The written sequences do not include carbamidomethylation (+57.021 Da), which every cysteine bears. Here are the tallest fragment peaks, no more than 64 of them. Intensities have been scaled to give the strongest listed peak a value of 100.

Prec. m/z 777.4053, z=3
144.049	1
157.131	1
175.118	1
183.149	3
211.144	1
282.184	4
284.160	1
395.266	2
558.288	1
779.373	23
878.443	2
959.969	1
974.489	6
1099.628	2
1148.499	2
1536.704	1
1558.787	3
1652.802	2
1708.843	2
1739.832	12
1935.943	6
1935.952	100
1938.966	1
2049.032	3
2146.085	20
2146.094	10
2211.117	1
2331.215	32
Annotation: 175.118 [y1 +R], 1652.802 [y14], 1739.832 [y15 +S], 1935.952 [y17 +PV], 2049.032 [y18 +L], 2146.094 [y19 +P], 282.184 [b3 +ALP], 395.266 [b4 +L], 1536.704 [y13-NH3], 959.969 [y17-NH3^2], 157.131 [a2], 183.149 [internal LP-CO], 211.144 [internal LP], 284.160 [internal PVS]
Proposed peptide: ALPLPVSVPSHCELMRPAAER - highly likely, 90%
PTMs: only the fixed ones; Molecular formula: C101H168N30O29S2; Mass error: -4.0 ppm; Bonds covered: 6 of 20; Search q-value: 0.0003; Order not shown by the fragments: A1-L2, P5-V6, V8-E20

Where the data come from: Organism of origin: Pseudomonas fluorescens. Pseudomonas fluorescens isolates from an apple packhouse that inhibit Listeria on solid media were profiled by whole-cell lysate proteomics to compare secretion system proteins, especially the type VI secretion system, among strains. Four strains were analysed. Sample conditions: material: cells; medium: BHI broth; time: 24 h growth; extract: whole-cell lysate, tryptic digest. enzyme=trypsin. The instrument used was TripleTOF 6600.